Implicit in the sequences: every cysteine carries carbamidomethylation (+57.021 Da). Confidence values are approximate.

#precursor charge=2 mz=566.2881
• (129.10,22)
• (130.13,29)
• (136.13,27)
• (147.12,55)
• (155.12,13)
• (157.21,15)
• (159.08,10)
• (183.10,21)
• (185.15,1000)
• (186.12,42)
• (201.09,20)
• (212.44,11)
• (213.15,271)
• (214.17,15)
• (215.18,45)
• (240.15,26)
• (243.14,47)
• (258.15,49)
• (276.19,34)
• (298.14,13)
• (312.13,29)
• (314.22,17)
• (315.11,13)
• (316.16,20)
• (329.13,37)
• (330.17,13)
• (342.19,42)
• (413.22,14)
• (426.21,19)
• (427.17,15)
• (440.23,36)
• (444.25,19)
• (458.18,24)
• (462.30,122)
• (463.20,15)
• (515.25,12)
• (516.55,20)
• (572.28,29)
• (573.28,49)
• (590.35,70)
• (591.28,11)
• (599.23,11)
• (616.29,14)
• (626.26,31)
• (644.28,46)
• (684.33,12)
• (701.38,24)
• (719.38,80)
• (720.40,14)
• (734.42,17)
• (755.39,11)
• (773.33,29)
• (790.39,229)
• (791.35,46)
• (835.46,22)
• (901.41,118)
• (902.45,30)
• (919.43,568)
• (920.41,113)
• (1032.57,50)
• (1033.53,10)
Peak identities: 147.12 [y1], 276.19 [y2], 462.30 [y3], 590.35 [y4], 719.38 [y5], 790.39 [y6], 919.43 [y7], 1032.57 [y8], 213.15 [b2], 342.19 [b3], 413.22 [b4], 129.10 [y1-H2O], 130.13 [y1-NH3], 258.15 [y2-H2O], 572.28 [y4-H2O], 573.28 [y4-NH3], 701.38 [y5-H2O], 773.33 [y6-NH3], 901.41 [y7-H2O], 185.15 [a2], 463.20 [y3+i], 591.28 [y4+i], 720.40 [y5+i], 791.35 [y6+i], 920.41 [y7+i], 1033.53 [y8+i]
Best match: VIEAEQWEK (0.99)
PTMs: none | Formula: C51H78N12O17 | Theoretical neutral mass: 1130.5608 Da | Share of listed intensity explained: 80% | Bond coverage: 8 of 8 | Measured neutral mass: 1130.562 Da

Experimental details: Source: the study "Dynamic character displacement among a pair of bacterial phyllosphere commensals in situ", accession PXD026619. Species in the dataset: Rhizobium sp. Leaf68 and Sphingomonas sp. Leaf257. The proteins had been digested by trypsin. Tandem mass spectra were obtained on Orbitrap Fusion by means of HCD fragmentation. The fragment scans are low resolution (about ±0.5 m/z).